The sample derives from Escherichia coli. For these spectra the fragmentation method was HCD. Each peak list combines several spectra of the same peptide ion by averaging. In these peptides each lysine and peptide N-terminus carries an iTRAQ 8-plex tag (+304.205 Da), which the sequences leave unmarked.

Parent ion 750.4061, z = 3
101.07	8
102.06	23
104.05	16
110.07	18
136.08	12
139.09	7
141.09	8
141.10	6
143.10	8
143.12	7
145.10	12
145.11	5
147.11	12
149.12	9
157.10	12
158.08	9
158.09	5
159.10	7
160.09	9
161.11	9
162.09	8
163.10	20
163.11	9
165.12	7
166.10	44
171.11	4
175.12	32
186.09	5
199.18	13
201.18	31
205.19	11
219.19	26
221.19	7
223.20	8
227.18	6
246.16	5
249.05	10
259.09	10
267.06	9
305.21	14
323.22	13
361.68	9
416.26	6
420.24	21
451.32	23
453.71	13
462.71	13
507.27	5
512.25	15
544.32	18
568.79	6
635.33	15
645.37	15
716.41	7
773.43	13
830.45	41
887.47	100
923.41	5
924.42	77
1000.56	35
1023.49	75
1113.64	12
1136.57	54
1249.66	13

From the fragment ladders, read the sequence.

The precursor has m/z 750.4061 and charge 3+, which gives a neutral mass of 2248.196 Da.

y ladder as read from the C-terminus, with water plus a proton (19.018) as the base:
y1 175.12: +156.10 = R
y2 246.16: +71.04 = A
y4 416.26: +170.10 = a gap that may be A + V, or G + L/I (this step gives no order)
y? 544.32: +128.06 = a gap that may be Q, or A + G (this step gives no order)
y? 645.37: +101.05 = T
y? 716.41: +71.04 = A
y? 773.43: +57.02 = G
y? 830.45: +57.02 = G
y? 887.47: +57.02 = G
y? 1000.56: +113.09 = L/I
y? 1113.64: +113.08 = L/I
MH+ - last y ion: 1135.56 = an open gap

Start at 1.007 (a proton) and follow the b series from the N-terminus:
b1 420.24: +419.23 = D with the terminal +304.21
b2 507.27: +87.03 = S
b3 635.33: +128.06 = Q
b? 924.42: +289.09 = a gap that may be C + W (this step gives no order)
b? 1023.49: +99.07 = V
b? 1136.57: +113.08 = L/I
b? 1249.66: +113.09 = L/I

That gives DSQ[289.09]VLLLGGGAT[128.06][170.10]AR; these steps do not settle the rest. Any L could be I.

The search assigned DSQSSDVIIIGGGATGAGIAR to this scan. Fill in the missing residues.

Gap 289.09 -> SSD (289.091)
Gap 128.06 -> GA (128.059)
Gap 170.10 -> GI (170.106)
Peptide mass: 2248.197 Da (calculated).

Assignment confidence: confident
What each peak is: 101.07 [immonium Q]; 143.12 [internal IG-CO]; 158.09 [y1-NH3]; 171.11 [internal IG]; 175.12 [y1]; 186.09 [internal GGA]; 199.18 [internal II-CO]; 227.18 [internal II]; 246.16 [y2]; 305.21 [cleaved tag]; 416.26 [y4]; 420.24 [b1]; 507.27 [b2]; 544.32 [y6]; 635.33 [b3]; 645.37 [y7]; 716.41 [y8]; 773.43 [y9]; 830.45 [y10]; 887.47 [y11]; 924.42 [b6]; 1000.56 [y12]; 1023.49 [b7]; 1113.64 [y13]; 1136.57 [b8]; 1249.66 [b9]